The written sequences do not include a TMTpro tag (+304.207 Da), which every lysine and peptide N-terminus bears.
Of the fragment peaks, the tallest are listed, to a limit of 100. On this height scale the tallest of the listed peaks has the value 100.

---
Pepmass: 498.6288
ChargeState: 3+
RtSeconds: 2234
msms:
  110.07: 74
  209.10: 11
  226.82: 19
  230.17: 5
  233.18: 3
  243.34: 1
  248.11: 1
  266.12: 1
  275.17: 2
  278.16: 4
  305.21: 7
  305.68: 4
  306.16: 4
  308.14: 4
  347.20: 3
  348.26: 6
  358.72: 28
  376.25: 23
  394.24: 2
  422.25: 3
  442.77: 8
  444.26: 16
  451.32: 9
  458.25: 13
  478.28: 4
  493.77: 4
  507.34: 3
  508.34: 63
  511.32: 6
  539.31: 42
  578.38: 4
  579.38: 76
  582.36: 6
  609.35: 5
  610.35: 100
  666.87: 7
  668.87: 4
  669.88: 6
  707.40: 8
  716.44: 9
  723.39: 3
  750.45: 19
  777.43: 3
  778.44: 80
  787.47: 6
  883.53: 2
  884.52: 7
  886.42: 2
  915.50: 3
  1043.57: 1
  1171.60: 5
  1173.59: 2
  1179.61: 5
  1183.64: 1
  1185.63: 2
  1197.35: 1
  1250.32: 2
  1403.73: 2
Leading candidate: AYAPAHAGK
Probability correct: 99%
Mods: only the fixed ones
Calculated mass: 1492.8647 Da
Share of listed intensity explained: 84%
Cleavages seen: 8 of 8
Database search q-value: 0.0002
Organism: Bdellovibrio bacteriovorus
Fragment assignments: 610.35 = b3, 778.44 = b5, 579.38 = y3, 110.07 = H immonium, 508.34 = y2, 539.31 = b2, 358.72 = y4(2+), 376.25 = b1, 750.45 = a5, 458.25 = b6(2+), 209.10 = int(AH), 716.44 = y4, 451.32 = y1, 442.77 = y6(2+), 707.40 = b4, 305.21 = intact tag, 884.52 = y6, 511.32 = a2, 582.36 = a3, 348.26 = a1, 787.47 = y5, 493.77 = b7(2+), 306.16 = int(PAH), 478.28 = y7(2+), 915.50 = b6, 394.24 = y5(2+), 266.12 = int(HAG)

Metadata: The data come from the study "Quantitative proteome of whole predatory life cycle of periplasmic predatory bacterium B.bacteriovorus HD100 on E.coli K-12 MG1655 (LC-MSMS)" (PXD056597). The material is from Bdellovibrio bacteriovorus HD100. Sample conditions: strain: HD100 and K-12 MG1655; material: cell pellet; genotype: wild type; medium: Ca/HEPES buffer. Cleaved with trypsin. Tandem mass spectra were obtained on Orbitrap Fusion Lumos.